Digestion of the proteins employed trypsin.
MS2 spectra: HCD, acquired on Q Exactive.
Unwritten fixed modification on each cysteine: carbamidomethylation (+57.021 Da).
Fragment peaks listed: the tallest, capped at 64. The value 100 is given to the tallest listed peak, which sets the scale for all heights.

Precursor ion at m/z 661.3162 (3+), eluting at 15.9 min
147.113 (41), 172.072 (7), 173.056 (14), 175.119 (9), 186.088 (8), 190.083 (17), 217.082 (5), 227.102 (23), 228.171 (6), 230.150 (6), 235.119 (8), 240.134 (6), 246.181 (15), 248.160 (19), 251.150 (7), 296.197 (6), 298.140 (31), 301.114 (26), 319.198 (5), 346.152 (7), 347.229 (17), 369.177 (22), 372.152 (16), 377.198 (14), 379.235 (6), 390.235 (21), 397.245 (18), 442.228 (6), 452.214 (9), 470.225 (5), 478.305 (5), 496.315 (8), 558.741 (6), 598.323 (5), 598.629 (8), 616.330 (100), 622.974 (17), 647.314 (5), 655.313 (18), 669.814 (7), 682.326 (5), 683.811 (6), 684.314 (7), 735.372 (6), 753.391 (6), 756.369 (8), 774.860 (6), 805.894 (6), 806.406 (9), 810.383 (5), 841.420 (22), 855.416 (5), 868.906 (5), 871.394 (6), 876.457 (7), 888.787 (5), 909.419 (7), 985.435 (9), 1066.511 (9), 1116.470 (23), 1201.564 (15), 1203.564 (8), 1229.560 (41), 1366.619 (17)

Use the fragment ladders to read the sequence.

The precursor has m/z 661.3162 and charge 3+, which gives a neutral mass of 1980.927 Da.

Stepping through the y ions from the C-terminus, beginning from water plus a proton (19.018):
y1 147.113: +128.095 = K
y2 248.160: +101.047 = T
y3 319.198: +71.038 = A
y4 390.235: +71.037 = A
y6 616.330: +226.095 = possibly E + P (order not shown)
y7 753.391: +137.061 = H
Gap between the last y ion and the whole peptide (MH+): 1228.54 = a gap (residues unknown)

In the b series, reading runs from the N-terminus and begins at a proton (1.007):
b2 173.056: +172.049 = possibly D + G (order not shown)
b3 301.114: +128.058 = Q
b4 372.152: +71.038 = A
b? 756.369: +384.217 = a gap (residues unknown)
b? 871.394: +115.025 = D
b? 985.435: +114.041 = N
b? 1116.470: +131.035 = M
b? 1229.560: +113.090 = L/I
b? 1366.619: +137.059 = H

Reading, N- to C-terminus: [172.049]QA[384.217]DNMLH[226.095]AATK (unresolved stretches are given as masses). I and L are not distinguished.

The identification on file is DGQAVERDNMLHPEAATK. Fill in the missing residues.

172.049: DG, 172.048 by calculation
384.217: VER, 384.212 by calculation
226.095: PE, 226.095 by calculation
Calculated mass 1980.932 Da; observed 1980.927 Da.

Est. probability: 99%
Matched peaks: y1 = 147.113, y2 = 248.160, y3 = 319.198, y4 = 390.235, y6 = 616.330, y7 = 753.391, y7 2+ = 377.198, y14 2+ = 805.894, y15 2+ = 841.420, y17 3+ = 622.974, b2 = 173.056, b3 = 301.114, b4 = 372.152, b7 = 756.369, b8 = 871.394, b9 = 985.435, b10 = 1116.470, b10 2+ = 558.741, b11 = 1229.560, b12 = 1366.619, b12 2+ = 683.811, y2-H2O = 230.150, y6-H2O = 598.323, y7-H2O = 735.372, b17-H2O 2+ = 909.419, a11 = 1201.564, precursor-H2O 3+ = 655.313, int. GQ = 186.088, int. PE = 227.102, int. HP = 235.119, int. LH = 251.150, int. PEA = 298.140, int. PEAA = 369.177, int. PEAAT = 470.225, b12 2+ isotope = 684.314